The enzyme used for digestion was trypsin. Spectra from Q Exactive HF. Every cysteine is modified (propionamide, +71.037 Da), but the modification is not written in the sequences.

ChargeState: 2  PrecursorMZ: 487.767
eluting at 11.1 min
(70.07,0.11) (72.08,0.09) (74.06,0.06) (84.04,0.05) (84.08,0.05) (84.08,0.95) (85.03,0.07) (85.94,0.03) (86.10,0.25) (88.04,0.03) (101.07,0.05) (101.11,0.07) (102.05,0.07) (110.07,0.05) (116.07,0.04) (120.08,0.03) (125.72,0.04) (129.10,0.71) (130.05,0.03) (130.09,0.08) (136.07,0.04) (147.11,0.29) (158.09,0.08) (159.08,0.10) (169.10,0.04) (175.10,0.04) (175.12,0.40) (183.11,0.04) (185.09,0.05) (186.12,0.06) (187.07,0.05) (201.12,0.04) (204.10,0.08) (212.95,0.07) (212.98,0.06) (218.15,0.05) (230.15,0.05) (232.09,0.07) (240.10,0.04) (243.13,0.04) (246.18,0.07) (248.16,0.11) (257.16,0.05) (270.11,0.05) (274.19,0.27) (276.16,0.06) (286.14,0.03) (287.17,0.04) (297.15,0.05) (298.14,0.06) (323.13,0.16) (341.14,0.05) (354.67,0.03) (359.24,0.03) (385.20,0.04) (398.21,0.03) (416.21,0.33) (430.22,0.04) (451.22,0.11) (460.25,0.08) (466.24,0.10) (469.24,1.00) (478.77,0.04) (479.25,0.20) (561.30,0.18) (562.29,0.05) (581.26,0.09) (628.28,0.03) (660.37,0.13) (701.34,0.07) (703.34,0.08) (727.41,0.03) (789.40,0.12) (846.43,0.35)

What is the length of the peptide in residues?
9 amino acid residues.

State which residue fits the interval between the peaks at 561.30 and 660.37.
Gap: 99.07 | Match: valine (V) | Residue mass: 99.07

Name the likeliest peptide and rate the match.
KGEVTGEVR
Confidence in the match: confident

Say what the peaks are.
ion	m/z
immonium V	72.08
immonium T	74.06
immonium E-18	84.04
immonium K-17	84.08
a1	101.11
immonium E	102.05
y1-17	158.09
b2-17	169.10
y1	175.12
b2	186.12
y2-17	257.16
y2	274.19
int GEV	286.14
a3	287.17
b3-18	297.15
b3-17	298.14
y4	460.25
prec-17^2	479.25
y5	561.30
y6	660.37
b7	701.34
y8	846.43